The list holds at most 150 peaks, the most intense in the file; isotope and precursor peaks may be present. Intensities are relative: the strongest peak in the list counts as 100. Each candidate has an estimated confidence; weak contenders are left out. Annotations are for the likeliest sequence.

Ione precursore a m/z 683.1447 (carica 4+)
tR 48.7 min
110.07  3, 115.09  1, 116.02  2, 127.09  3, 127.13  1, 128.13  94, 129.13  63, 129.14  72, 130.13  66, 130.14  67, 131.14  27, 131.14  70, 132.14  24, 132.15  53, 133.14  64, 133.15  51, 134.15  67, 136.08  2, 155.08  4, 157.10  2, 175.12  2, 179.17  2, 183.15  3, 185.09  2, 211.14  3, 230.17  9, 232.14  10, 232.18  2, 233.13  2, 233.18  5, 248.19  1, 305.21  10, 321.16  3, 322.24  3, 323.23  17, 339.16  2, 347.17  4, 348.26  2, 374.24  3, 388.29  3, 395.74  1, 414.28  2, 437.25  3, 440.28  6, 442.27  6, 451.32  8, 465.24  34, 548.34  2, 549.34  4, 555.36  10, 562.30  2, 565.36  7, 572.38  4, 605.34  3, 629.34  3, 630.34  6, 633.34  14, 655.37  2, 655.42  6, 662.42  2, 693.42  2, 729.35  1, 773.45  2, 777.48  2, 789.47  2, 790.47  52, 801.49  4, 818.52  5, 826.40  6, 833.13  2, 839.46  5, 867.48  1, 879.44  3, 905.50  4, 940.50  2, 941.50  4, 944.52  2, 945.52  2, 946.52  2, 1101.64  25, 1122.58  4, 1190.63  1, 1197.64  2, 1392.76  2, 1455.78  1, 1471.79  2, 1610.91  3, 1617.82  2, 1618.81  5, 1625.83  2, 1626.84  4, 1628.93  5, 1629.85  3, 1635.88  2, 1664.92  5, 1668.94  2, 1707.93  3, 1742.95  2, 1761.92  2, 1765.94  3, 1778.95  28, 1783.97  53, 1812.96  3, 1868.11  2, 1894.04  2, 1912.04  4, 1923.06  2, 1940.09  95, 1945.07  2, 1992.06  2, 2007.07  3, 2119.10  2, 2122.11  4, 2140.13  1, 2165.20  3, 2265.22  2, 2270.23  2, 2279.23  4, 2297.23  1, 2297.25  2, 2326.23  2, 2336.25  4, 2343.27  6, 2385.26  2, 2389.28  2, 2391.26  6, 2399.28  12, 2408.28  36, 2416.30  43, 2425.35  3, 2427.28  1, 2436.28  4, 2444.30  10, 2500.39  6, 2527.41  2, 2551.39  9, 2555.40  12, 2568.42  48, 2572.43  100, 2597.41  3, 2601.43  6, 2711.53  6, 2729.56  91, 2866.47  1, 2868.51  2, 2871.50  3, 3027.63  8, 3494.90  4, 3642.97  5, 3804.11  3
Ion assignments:
127.13	reporter
128.13	reporter
129.13	reporter
129.14	reporter
130.13	reporter
130.14	reporter
131.14	reporter
131.14	reporter
132.14	reporter
132.15	reporter
133.14	reporter
133.15	reporter
134.15	reporter
136.08	immonium Y
305.21	tag ion
395.74	y4(2+)
451.32	y1
548.34	y2-NH3
549.34	b2
565.36	y2
662.42	b3
693.42	y3
773.45	y4-NH3
790.47	y4
801.49	b4-NH3
818.52	b4
839.46	internal DQYK[TMTpro]
905.50	y5
1101.64	b7
1392.76	b9
1610.91	y8-H2O
1628.93	y8
1894.04	y11-H2O
1912.04	y11
1923.06	b11-NH3
1940.09	b11
2165.20	b13
2279.23	b14
2729.56	prec
Assignment: [TMTpro]-PFIRPADQYK[TMTpro]DPQNK[TMTpro] 99%
Modifications: a TMTpro tag on the N-terminus, a TMTpro tag on K10 and a TMTpro tag on K15; Chemical formula: C106[13C]21H200N26[15N]6O33; Mass error: +0.5 ppm; Peptide ends: one end was not made by the enzyme

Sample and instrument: The analysed material came from Rattus norvegicus. Recorded for this sample: material: hippocampus; time: aged (70 weeks old at start); tmt mix: ethanol gavage and water gavage rats; fraction: 5. Enzyme: trypsin. The measurements were made on Q Exactive HF.